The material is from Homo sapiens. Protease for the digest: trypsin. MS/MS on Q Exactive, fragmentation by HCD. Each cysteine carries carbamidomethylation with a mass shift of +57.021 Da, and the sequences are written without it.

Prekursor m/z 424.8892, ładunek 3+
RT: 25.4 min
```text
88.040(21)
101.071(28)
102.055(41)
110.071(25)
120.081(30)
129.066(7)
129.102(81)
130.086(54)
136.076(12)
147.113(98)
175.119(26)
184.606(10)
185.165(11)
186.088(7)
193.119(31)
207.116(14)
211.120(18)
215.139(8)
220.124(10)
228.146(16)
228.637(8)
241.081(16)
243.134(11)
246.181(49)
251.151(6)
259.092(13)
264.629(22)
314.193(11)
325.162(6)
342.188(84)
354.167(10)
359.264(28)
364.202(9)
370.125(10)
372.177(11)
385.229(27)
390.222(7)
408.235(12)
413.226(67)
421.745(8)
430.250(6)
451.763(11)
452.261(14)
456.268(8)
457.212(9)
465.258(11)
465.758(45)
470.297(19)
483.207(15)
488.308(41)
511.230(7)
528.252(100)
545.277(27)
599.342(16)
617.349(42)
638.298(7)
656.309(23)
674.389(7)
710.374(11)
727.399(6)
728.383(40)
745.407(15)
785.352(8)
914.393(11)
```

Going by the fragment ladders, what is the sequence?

The precursor m/z of 424.8892 at charge 3+ translates to a neutral mass of 1271.646 Da.

We read the y series from the C-terminus, starting from water plus a proton (19.018):
y1 147.113: +128.095 = K
y2 246.181: +99.068 = V
y3 359.264: +113.083 = L/I
y4 488.308: +129.044 = E
y5 617.349: +129.041 = E
y6 745.407: +128.058 = Q
Last y -> MH+ (whole peptide): 527.25 = a stretch of undetermined residues

The b ions, taken from the N-terminus, build up from a proton (1.007):
b2 228.146: +227.139 = maybe A + R, or L/I + N, or Q + V; order not shown
b3 342.188: +114.042 = N
b4 413.226: +71.038 = A
b5 528.252: +115.026 = D
b6 656.309: +128.057 = Q
b7 785.352: +129.043 = E
b8 914.393: +129.041 = E
Taking water and the last b ion from MH+ leaves 340.25 = a stretch of undetermined residues

These steps get as far as [227.139]NADQEELVK, leaving the gaps open. Leu and Ile weigh the same, so both are written L.

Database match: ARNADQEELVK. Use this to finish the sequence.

AR weighs 227.138, for the gap of 227.139.
Total: 1271.647 Da calculated, 1271.646 Da from the precursor.

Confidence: confident
Peak assignments: b5 528.252; y1 147.113; b3 342.188; y1-H2O 129.102; b4 413.226; y1-NH3 130.086; y2 246.181; y5 617.349; y4 488.308; immonium E 102.055; y6-NH3 728.383; y3 359.264; immonium Q 101.071; a4 385.229; b6 656.309; b5++ 264.629; immonium D 88.040; y4-H2O 470.297; b2-NH3 211.120; b2 228.146; internal EE-H2O 241.081; y5-H2O 599.342; y6 745.407; b4++ 207.116; internal EE 259.092; a3 314.193; internal EL 243.134; b8 914.393; internal EEL 372.177; internal EEL-H2O 354.167; y6-H2O++ 364.202; internal RNAD 457.212; internal EL-CO 215.139; b7 785.352; b6-H2O 638.298; internal NA 186.088; b5-NH3 511.230; b3-NH3 325.162; y6-H2O 727.399